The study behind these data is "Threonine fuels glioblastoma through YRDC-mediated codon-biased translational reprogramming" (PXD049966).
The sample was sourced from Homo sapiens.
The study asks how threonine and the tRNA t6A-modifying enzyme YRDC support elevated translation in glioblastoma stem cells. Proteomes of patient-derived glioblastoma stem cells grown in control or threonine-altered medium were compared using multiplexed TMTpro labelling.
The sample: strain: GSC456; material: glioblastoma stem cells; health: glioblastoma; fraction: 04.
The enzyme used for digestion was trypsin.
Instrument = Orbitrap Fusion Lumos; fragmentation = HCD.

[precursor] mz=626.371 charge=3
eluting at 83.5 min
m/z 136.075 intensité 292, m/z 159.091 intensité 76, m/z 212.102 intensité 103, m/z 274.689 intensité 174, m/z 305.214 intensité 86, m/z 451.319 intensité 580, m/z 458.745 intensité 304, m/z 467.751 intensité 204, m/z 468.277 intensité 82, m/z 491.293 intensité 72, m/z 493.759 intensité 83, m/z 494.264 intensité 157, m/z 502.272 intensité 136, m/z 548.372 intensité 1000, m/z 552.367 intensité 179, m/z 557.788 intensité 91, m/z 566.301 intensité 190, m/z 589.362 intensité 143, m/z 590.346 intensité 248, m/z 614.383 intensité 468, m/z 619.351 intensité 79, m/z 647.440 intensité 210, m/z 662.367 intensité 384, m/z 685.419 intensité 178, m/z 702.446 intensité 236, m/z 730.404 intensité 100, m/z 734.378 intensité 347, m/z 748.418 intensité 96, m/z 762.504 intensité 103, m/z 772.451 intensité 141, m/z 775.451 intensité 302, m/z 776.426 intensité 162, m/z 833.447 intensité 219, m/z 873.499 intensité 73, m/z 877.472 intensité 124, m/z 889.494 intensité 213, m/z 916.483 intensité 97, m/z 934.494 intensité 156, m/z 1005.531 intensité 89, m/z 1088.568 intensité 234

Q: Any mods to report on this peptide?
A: Yes. Reportable: a TMTpro tag on the N-terminus and a TMTpro tag on K11.

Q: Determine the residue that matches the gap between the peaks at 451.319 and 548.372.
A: The step is 97.053; proline (P) has residue mass 97.053 and matches it.

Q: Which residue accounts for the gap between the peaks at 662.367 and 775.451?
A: Gap: 113.084 | Match: leucine or isoleucine (L/I) | Residue mass: 113.084

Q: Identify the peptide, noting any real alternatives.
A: (tmtpro)-ELDINNQVVPK(tmtpro) - confident

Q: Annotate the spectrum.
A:
451.319  y1+
548.372  y2+
274.689  y2++
647.440  y3+
662.367  b3+
775.451  b4+
889.494  b5+
305.214  whole tag

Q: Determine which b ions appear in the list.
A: b3, b4 and b5.

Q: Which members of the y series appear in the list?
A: y1, y2 and y3.

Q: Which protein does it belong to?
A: Protein GOLM2 (GOLM2, Q6P4E1), residues 205 to 215.